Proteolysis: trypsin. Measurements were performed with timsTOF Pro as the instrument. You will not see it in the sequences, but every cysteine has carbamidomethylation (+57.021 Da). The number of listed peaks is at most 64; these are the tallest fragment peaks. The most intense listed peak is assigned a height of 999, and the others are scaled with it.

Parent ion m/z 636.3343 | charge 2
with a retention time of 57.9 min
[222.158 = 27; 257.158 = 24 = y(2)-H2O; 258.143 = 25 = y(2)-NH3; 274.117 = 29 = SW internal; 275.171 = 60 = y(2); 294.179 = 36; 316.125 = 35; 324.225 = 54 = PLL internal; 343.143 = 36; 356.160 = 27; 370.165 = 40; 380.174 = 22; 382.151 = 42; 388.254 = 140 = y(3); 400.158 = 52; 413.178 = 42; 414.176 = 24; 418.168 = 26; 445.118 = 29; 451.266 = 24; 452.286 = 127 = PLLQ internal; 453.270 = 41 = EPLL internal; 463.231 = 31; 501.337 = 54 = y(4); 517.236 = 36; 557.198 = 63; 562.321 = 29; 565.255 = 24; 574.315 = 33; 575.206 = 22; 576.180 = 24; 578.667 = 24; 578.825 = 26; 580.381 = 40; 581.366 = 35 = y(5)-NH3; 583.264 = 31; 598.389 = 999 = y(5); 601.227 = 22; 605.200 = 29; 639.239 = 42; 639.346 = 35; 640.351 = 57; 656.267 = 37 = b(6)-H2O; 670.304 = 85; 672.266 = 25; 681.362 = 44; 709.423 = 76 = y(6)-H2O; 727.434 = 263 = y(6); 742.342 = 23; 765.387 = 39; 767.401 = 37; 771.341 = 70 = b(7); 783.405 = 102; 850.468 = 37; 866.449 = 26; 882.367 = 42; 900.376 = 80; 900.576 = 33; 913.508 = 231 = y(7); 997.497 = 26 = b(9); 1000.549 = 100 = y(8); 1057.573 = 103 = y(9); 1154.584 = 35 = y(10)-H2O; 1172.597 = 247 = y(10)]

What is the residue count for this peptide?
Residue count: 11.

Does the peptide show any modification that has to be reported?
No, none to report.

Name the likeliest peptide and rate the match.
VDGSWEPLLQK
Assignment confidence: confident

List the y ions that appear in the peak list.
y2, y3, y4, y5, y6, y7, y8, y9 and y10.

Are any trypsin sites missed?
The peptide contains none.